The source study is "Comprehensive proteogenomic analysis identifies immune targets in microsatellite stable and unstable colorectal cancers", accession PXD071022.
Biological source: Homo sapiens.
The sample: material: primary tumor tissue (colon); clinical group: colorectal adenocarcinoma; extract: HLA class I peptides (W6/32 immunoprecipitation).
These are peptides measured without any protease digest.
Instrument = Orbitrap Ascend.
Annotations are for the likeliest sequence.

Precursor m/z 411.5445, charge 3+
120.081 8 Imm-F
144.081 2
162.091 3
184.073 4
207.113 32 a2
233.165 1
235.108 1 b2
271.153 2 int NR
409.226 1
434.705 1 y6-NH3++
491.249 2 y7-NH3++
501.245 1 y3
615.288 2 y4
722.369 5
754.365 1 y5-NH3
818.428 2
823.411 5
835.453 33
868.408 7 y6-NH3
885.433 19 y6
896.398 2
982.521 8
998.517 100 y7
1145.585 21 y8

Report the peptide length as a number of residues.
The peptide has 9 residues.

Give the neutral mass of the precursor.
Taking the proton mass 1.00728 off the m/z and then multiplying by 3 gives 1231.612 Da.

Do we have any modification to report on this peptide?
Modifications to report: none.

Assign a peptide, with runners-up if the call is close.
SFINRNYRY, probability 99%

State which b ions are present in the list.
b2.

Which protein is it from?
Atypical chemokine receptor 3 (ACKR3, P25106), residues 316 to 324.